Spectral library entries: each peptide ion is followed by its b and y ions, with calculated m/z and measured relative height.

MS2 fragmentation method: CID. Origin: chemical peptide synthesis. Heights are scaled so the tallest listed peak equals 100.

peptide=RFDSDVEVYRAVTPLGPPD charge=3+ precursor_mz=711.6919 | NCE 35
• 769.884:100 "b13^2+"
• 903.463:54 "b16^2+"
• 696.356:46 "y7"
• 595.309:37 "y6"
• 719.360:34 "b12^2+"
• 874.952:34 "b15^2+"
• 634.307:23 "b10^2+"
• 720.331:17 "b6"
• 669.826:12 "b11^2+"
• 328.150:9 "y3"
• 385.172:5 "y4"
• 621.263:5 "b5"
• 866.462:3 "y9"
• 231.098:2 "y2"
• 419.204:2 "b3"
• 849.374:2 "b7"
• 948.442:2 "b8"
• 951.989:2 "b17^2+"
• 818.410:1 "b14^2+"

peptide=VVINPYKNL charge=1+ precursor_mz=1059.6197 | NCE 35
• 634.356:100 "y5"
• 928.525:58 "b8"
• 748.399:46 "y6"
• 814.482:30 "b7"
• 861.483:24 "y7"
• 686.387:23 "b6"
• 374.240:10 "y3"
• 537.303:7 "y4"
• 426.271:6 "b4"
• 523.324:4 "b5"
• 960.551:2 "y8"

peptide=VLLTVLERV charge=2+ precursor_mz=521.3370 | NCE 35
• 462.797:100 "b8^2+"
• 829.514:57 "y7"
• 716.430:46 "y6"
• 213.160:29 "b2"
• 403.230:28 "y3"
• 615.382:27 "y5"
• 516.314:24 "y4"
• 274.187:16 "y2"
• 326.244:14 "b3"
• 415.261:14 "y7^2+"
• 427.292:14 "b4"
• 639.444:11 "b6"
• 924.588:8 "b8"
• 526.360:6 "b5"
• 768.487:5 "b7"
• 471.803:2 "y8^2+"
• 942.598:2 "y8"

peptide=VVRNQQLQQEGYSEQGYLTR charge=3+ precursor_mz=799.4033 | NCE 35
• 953.469:100 "y8"
• 722.371:79 "b12^2+"
• 609.336:61 "y5"
• 612.328:57 "b10^2+"
• 894.437:54 "b15^2+"
• 1173.553:50 "y10"
• 737.394:48 "y6"
• 1004.480:48 "b17^2+"
• 866.437:43 "y7"
• 838.489:37 "b7"
• 765.887:36 "b13^2+"
• 1061.022:36 "b18^2+"
• 966.548:34 "b8"
• 389.251:32 "y3"
• 779.860:28 "y13^2+"
• 725.405:26 "b6"
• 922.948:24 "b16^2+"
• 1116.532:24 "y9"
• 547.807:22 "b9^2+"
• 552.314:21 "y4"
• 1111.545:21 "b19^2+"
• 640.839:20 "b11^2+"
• 715.831:20 "y12^2+"
• 830.408:19 "b14^2+"
• 836.402:14 "y14^2+"
• 1302.596:14 "y11"
• 1099.533:12 "y18^2+"
• 597.347:11 "b5"
• 1094.607:11 "b9"
• 276.167:10 "y2"
• 483.778:9 "b8^2+"
• 651.802:9 "y11^2+"
• 1223.649:9 "b10"
• 1430.655:9 "y12"
• 355.245:7 "b3"
• 558.770:7 "y9^2+"
• 1021.482:7 "y17^2+"
• 900.432:6 "y15^2+"
• 587.280:5 "y10^2+"
• 1280.671:5 "b11"
• 419.748:4 "b7^2+"
• 1443.734:4 "b12"
• 469.288:3 "b4"
• 363.206:2 "b6^2+"
• 369.201:2 "y6^2+"
• 433.722:2 "y7^2+"
• 477.238:2 "y8^2+"
• 964.461:2 "y16^2+"
• 1558.713:2 "y13"
• 1530.766:1 "b13"
• 1659.808:1 "b14"